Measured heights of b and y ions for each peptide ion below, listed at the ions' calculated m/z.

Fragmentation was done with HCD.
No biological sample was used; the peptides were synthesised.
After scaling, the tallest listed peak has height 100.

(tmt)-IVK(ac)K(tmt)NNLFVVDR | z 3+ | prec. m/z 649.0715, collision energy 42
175.119, 100.0 "y1+"
290.146, 7.0 "y2+"
306.718, 1.0 "b3++"
343.254, 32.0 "b1+"
389.214, 8.0 "y3+"
442.323, 15.0 "b2+"
485.347, 8.0 "b4++"
488.283, 6.0 "y4+"
542.368, 8.0 "b5++"
599.390, 34.0 "b6++"
612.428, 8.0 "b3+"
635.351, 9.0 "y5+"
655.932, 21.0 "b7++"
667.393, 3.0 "y9++"
729.466, 13.0 "b8++"
748.435, 4.0 "y6+"
752.446, 4.0 "y10++"
779.000, 4.0 "b9++"
801.980, 7.0 "y11++"
862.478, 4.0 "y7+"
886.048, 5.0 "b11++"
976.521, 5.0 "y8+"
1333.779, 1.0 "y9+"

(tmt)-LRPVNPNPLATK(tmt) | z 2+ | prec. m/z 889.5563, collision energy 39
343.254, 34.0 "b1+"
376.276, 100.0 "y1+"
453.790, 6.0 "b6++"
477.323, 79.0 "y2+"
499.355, 62.0 "b2+"
510.811, 44.0 "b7++"
548.361, 55.0 "y3+"
559.338, 18.0 "b8++"
615.880, 14.0 "b9++"
640.382, 6.0 "y10++"
651.398, 10.0 "b10++"
695.477, 7.0 "b4+"
758.497, 79.0 "y5+"
809.519, 26.0 "b5+"
872.540, 20.0 "y6+"
969.593, 39.0 "y7+"
1020.615, 51.0 "b7+"
1230.752, 11.0 "b9+"
1279.757, 29.0 "y10+"
1301.789, 16.0 "b10+"
1402.837, 10.0 "b11+"

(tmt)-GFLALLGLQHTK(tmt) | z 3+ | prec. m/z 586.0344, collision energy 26
287.192, 2.0 "b1+"
307.695, 64.0 "y3++"
371.724, 11.0 "y4++"
376.276, 44.0 "y1+"
428.266, 11.0 "y5++"
434.260, 5.0 "b2+"
456.777, 26.0 "y6++"
477.323, 100.0 "y2+"
513.319, 10.0 "y7++"
547.344, 12.0 "b3+"
569.861, 4.0 "y8++"

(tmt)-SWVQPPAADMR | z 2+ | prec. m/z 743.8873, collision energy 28
175.119, 7.0 "y1+"
306.159, 100.0 "y2+"
317.202, 10.0 "b1+"
421.186, 1.0 "y3+"
503.282, 10.0 "b2+"
602.350, 19.0 "b3+"
660.313, 3.0 "y6+"
730.409, 52.0 "b4+"
757.366, 32.0 "y7+"
827.461, 1.0 "b5+"
885.425, 9.0 "y8+"
984.493, 7.0 "y9+"
995.551, 2.0 "b7+"
1066.588, 2.0 "b8+"
1170.572, 7.0 "y10+"
1181.615, 38.0 "b9+"
1312.656, 2.0 "b10+"

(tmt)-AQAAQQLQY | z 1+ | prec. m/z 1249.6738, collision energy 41
182.081, 1.0 "y1+"
301.207, 59.0 "b1+"
429.266, 100.0 "b2+"
500.303, 72.0 "b3+"
571.340, 48.0 "b4+"
699.399, 34.0 "b5+"
827.457, 13.0 "b6+"
940.541, 1.0 "b7+"

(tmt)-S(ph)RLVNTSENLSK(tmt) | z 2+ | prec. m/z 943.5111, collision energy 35
376.276, 100.0 "y1+"
463.308, 73.0 "y2+"
576.392, 21.0 "y3+"
690.435, 41.0 "y4+"
745.430, 20.0 "y11++"
819.477, 11.0 "y5+"
906.509, 22.0 "y6+"
1007.557, 13.0 "y7+"
1121.600, 20.0 "y8+"
1220.668, 13.0 "y9+"
1333.752, 13.0 "y10+"

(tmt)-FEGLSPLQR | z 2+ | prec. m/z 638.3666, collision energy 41
175.119, 100.0 "y1+"
303.178, 13.0 "y2+"
357.219, 3.0 "y6++"
377.239, 33.0 "b1+"
416.262, 2.0 "y3+"
506.281, 36.0 "b2+"
513.314, 29.0 "y4+"
563.303, 68.0 "b3+"
600.346, 14.0 "y5+"
676.387, 62.0 "b4+"
713.430, 5.0 "y6+"
763.419, 87.0 "b5+"
770.452, 50.0 "y7+"
860.472, 5.0 "b6+"
899.495, 21.0 "y8+"
973.556, 10.0 "b7+"

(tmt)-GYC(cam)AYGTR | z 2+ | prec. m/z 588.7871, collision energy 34
175.119, 100.0 "y1+"
276.167, 6.0 "y2+"
287.192, 19.0 "b1+"
333.188, 9.0 "y3+"
450.255, 16.0 "b2+"
496.251, 10.0 "y4+"
567.289, 40.0 "y5+"
610.286, 37.0 "b3+"
681.323, 78.0 "b4+"
727.319, 16.0 "y6+"
844.386, 47.0 "b5+"
890.383, 14.0 "y7+"
901.408, 39.0 "b6+"
1002.455, 24.0 "b7+"

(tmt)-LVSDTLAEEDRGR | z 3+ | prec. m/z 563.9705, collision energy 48
175.119, 36.0 "y1+"
194.624, 49.0 "y3++"
232.140, 65.0 "y2+"
252.138, 20.0 "y4++"
316.659, 10.0 "y5++"
343.254, 88.0 "b1+"
381.180, 4.0 "y6++"
388.242, 22.0 "y3+"
416.699, 7.0 "y7++"
442.323, 46.0 "b2+"
473.241, 4.0 "y8++"
503.268, 3.0 "y4+"
523.765, 8.0 "y9++"
529.355, 21.0 "b3+"
624.794, 2.0 "y11++"
632.311, 2.0 "y5+"
644.382, 100.0 "b4+"
674.329, 1.0 "y12++"
745.429, 20.0 "b5+"
761.354, 1.0 "y6+"
832.391, 2.0 "y7+"
858.513, 2.0 "b6+"

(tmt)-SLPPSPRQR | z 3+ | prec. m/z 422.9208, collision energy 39
175.119, 36.0 "y1+"
278.669, 8.0 "y4++"
303.178, 5.0 "y2+"
317.202, 24.0 "b1+"
322.185, 2.0 "y5++"
370.712, 5.0 "y6++"
419.238, 42.0 "y7++"
430.286, 100.0 "b2+"
475.780, 4.0 "y8++"
482.793, 3.0 "b7++"
546.822, 5.0 "b8++"
556.331, 19.0 "y4+"
643.363, 2.0 "y5+"
740.416, 7.0 "y6+"
837.469, 6.0 "y7+"